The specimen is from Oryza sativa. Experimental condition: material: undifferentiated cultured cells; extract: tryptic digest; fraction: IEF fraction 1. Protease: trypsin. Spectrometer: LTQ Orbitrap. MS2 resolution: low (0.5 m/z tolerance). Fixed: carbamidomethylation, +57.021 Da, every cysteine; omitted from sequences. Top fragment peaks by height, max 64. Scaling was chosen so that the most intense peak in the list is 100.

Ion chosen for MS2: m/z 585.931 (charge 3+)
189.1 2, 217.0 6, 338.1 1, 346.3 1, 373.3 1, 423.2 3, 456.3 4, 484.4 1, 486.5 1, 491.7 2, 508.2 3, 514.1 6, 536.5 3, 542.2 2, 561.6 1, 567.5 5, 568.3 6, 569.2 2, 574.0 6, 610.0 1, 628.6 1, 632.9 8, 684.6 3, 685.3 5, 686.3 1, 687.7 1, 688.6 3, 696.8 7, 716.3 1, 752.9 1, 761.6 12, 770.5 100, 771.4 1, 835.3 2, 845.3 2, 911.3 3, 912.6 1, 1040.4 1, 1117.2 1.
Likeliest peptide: SEFQSHEPEFDYLK, 99%
Mods: none
Formula: C80H110N18O27
Theoretical neutral mass: 1754.7788 Da
Intensity explained: 74%
Bond coverage: 5 of 13
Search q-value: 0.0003
Order not shown by the fragments: S1-E2, S5-E7, P8-E9, F10-K14
Peak identities: y5 at 685.3 | y7 at 911.3 | y7++ at 456.3 | y10++ at 632.9 | y11++ at 696.8 | y12++ at 770.5 | y12+++ at 514.1 | b2 at 217.0 | b7 at 845.3 | b9++ at 536.5 | y12-H2O++ at 761.6 | a2 at 189.1 | y5 13C at 686.3